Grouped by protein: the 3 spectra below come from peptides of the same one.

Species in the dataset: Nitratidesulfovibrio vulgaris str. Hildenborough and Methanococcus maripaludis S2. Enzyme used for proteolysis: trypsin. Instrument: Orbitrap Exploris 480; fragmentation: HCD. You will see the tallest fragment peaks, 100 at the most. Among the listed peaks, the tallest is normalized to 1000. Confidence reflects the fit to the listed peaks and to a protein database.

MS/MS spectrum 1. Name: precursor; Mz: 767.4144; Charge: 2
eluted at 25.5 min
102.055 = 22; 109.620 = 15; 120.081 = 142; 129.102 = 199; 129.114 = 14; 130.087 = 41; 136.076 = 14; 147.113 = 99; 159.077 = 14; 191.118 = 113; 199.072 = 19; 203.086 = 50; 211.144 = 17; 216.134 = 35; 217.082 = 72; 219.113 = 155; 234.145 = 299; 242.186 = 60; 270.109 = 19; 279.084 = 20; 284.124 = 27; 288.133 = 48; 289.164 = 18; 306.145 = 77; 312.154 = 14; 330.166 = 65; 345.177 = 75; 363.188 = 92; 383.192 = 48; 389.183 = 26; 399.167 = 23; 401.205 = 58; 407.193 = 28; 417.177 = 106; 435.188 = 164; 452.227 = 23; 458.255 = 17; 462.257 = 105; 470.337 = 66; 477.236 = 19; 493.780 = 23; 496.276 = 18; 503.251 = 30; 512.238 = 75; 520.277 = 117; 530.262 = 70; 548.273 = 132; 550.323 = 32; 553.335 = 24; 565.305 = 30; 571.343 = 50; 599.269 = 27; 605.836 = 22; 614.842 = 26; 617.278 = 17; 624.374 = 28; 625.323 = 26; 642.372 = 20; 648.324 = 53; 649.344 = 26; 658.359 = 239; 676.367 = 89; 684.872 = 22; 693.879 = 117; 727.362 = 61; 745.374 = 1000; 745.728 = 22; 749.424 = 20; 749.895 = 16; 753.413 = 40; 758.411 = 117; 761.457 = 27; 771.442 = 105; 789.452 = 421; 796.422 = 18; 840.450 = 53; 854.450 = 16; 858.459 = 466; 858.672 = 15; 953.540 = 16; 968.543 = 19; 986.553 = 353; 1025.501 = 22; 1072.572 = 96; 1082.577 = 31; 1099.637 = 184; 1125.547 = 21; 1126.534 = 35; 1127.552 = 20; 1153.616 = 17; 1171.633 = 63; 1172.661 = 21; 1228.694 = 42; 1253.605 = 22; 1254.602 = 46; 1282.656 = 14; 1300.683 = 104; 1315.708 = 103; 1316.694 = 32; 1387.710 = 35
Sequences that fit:
1. FASELKLPGEVESK, 99%
Explained peaks:
imm E 102.055
imm F 120.081
y1-H2O 129.102
y1-NH3 130.087
y1 147.113
internal AS 159.077
a2 191.118
internal SE-H2O 199.072
internal LP 211.144
y2-H2O 216.134
internal SE 217.082
b2 219.113
y2 234.145
internal LK 242.186
internal PGE 284.124
b3-H2O 288.133
b3 306.145
internal SEL-H2O 312.154
internal SEL 330.166
y3-H2O 345.177
y3 363.188
internal PGEV 383.192
internal ASEL 401.205
a4 407.193
b4-H2O 417.177
b4 435.188
y4 462.257
y9(2+) 493.780
internal PGEVE 512.238
a5 520.277
b5-H2O 530.262
b5 548.273
y10(2+) 550.323
internal PGEVES 599.269
y11-H2O(2+) 605.836
y11(2+) 614.842
y6 648.324
y12(2+) 658.359
b6 676.367
y13-H2O(2+) 684.872
y13(2+) 693.879
y7-H2O 727.362
y7 745.374
parent-H2O(2+) 758.411
a7 761.457
b7-H2O 771.442
b7 789.452
y8-H2O 840.450
y8 858.459
y9-H2O 968.543
y9 986.553
b10 1072.572
y10 1099.637
b11-H2O 1153.616
b11 1171.633
b12 1300.683
y12 1315.708
b13 1387.710

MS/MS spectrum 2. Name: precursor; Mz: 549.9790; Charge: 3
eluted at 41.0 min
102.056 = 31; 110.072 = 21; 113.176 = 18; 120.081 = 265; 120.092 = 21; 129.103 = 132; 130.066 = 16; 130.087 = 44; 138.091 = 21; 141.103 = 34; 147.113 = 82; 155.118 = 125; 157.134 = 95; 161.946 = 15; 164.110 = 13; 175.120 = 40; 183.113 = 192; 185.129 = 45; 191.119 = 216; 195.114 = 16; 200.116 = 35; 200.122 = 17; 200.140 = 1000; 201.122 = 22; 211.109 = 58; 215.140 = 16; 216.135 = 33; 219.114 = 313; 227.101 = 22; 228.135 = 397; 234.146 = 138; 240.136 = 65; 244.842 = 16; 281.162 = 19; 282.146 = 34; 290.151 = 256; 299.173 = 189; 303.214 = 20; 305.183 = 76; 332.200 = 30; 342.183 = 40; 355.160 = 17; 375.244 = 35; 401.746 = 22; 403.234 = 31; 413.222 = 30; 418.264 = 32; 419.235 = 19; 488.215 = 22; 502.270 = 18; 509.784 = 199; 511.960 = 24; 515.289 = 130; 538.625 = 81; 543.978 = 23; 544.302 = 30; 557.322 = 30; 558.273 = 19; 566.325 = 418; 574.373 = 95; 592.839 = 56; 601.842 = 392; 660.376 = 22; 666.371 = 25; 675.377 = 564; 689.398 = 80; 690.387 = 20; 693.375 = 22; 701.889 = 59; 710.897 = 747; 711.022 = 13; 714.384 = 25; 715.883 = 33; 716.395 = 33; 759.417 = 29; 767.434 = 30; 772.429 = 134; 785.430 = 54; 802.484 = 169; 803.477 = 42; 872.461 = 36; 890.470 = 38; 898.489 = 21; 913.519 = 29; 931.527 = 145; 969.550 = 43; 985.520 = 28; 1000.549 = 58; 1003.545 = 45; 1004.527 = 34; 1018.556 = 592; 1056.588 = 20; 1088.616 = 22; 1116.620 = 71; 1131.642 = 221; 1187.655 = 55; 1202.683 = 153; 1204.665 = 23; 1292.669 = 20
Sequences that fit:
1. NLAFALSELDRIASK, 99%
Explained peaks:
imm E 102.056
imm F 120.081
y1-H2O 129.103
y1-NH3 130.087
y1 147.113
internal LA-CO 157.134
internal LA 185.129
internal AF-CO 191.119
a2 200.140
y4-NH3(2+) 201.122
b2-NH3 211.109
y2-H2O 216.135
internal AF 219.114
b2 228.135
y2 234.146
b3-H2O 281.162
b3-NH3 282.146
internal AFA 290.151
b3 299.173
y3 305.183
internal LAF 332.200
y7(2+) 401.746
internal LAFA 403.234
y4 418.264
y9(2+) 509.784
y14(3+) 511.960
parent-H2O(3+) 543.978
parent-NH3(3+) 544.302
y10-H2O(2+) 557.322
y10(2+) 566.325
y5 574.373
y11-H2O(2+) 592.839
y11(2+) 601.842
y12-H2O(2+) 666.371
y12(2+) 675.377
y6 689.398
y13-H2O(2+) 701.889
y13(2+) 710.897
y14(2+) 767.434
y7 802.484
y8-H2O 913.519
y8 931.527
y9-H2O 1000.549
y9 1018.556
y10 1131.642
y11 1202.683

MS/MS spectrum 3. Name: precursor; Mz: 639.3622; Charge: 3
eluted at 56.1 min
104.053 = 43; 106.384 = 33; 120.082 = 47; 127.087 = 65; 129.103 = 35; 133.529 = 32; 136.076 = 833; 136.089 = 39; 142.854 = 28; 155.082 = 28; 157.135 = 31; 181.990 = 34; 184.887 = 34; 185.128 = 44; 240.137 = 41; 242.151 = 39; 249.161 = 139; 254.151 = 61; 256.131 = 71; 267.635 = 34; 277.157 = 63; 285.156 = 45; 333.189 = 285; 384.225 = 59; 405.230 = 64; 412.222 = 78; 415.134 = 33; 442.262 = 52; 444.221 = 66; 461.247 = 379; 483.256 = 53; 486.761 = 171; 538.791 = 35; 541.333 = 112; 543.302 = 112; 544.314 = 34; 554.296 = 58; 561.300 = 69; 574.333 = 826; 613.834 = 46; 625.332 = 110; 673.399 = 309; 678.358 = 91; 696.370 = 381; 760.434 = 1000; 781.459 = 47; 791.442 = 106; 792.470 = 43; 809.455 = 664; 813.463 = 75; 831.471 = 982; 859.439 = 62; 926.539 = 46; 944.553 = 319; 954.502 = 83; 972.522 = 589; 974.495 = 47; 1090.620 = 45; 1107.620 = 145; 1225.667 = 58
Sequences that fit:
1. GPTGVAAAAIYIASVLQGTR, 99%
Explained peaks:
a2 127.087
imm Y 136.076
b2 155.082
internal AI-CO 157.135
internal AI 185.128
internal LQ 242.151
internal IY-CO 249.161
b3 256.131
internal IY 277.157
internal AAAA 285.156
y3 333.189
a5 384.225
b5 412.222
y4-NH3 444.221
y4 461.247
b6 483.256
b7 554.296
y5 574.333
b8 625.332
y6 673.399
b9-H2O 678.358
b9 696.370
y7 760.434
a10 781.459
b10-H2O 791.442
b10 809.455
y8-H2O 813.463
y8 831.471
y9-H2O 926.539
y9 944.553
b11-H2O 954.502
b11 972.522
y10 1107.620
b14-H2O 1225.667

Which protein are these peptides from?
Transcription initiation factor IIB (tfb, Q6M176, Methanococcus maripaludis).

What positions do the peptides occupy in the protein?
NLAFALSELDRIASK (150-164), FASELKLPGEVESK (255-268), GPTGVAAAAIYIASVLQGTR (286-305).

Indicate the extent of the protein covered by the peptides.
The peptides cover 49 of the 339 residues, i.e. 14%.